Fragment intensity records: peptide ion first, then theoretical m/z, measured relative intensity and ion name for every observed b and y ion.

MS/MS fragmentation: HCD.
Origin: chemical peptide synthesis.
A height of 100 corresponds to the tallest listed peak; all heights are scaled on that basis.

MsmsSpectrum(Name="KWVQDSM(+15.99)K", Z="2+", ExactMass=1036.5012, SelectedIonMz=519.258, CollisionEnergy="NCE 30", peak_mz=[147.113, 294.148, 315.182, 381.180, 414.250, 446.205, 455.210, 496.207, 624.266, 657.336, 723.334, 744.367, 891.403, 909.413], intensity=[78, 7, 16, 40, 8, 7, 7, 17, 27, 23, 92, 13, 40, 100], annotation=["y1", "y2", "b2", "y3", "b3", "b7 2+", "y7 2+", "y4", "y5", "b5", "y6", "b6", "b7", "y7"])

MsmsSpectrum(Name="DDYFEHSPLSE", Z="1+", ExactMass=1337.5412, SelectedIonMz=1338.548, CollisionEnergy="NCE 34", peak_mz=[148.060, 231.061, 235.092, 348.177, 394.124, 445.229, 532.261, 541.193, 669.320, 670.235, 798.363, 807.294, 894.326, 945.431, 991.379, 1104.463, 1108.495, 1191.495, 1223.521], intensity=[1, 4, 8, 3, 52, 44, 18, 24, 31, 26, 5, 93, 100, 3, 6, 8, 3, 3, 2], annotation=["y1", "b2", "y2", "y3", "b3", "y4", "y5", "b4", "y6", "b5", "y7", "b6", "b7", "y8", "b8", "b9", "y9", "b10", "y10"])

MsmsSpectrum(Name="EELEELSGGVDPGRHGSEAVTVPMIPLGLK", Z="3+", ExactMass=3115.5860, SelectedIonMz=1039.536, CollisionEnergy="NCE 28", peak_mz=[147.113, 159.113, 259.092, 260.197, 317.218, 372.177, 501.219, 527.355, 630.262, 640.439, 743.346, 830.378, 831.890, 868.532, 967.601, 975.445, 980.046, 1037.559, 1068.649, 1115.604, 1125.038, 1144.115, 1158.516, 1173.564, 1187.631, 1238.754, 1244.173, 1295.626, 1308.694, 1344.153], intensity=[9, 2, 34, 4, 10, 25, 11, 63, 12, 3, 7, 5, 3, 45, 6, 11, 100, 6, 6, 7, 7, 17, 10, 4, 23, 4, 8, 6, 9, 6], annotation=["y1", "y3 2+", "b2", "y2", "y3", "b3", "b4", "y5", "b5", "y6", "b6", "b7", "b16 2+", "y8", "y9", "b19 2+", "y19 2+", "y20 2+", "y10", "y22 2+", "b22 2+", "y23 2+", "b11", "b23 2+", "y24 2+", "y12", "y25 2+", "b25 2+", "y26 2+", "b26 2+"])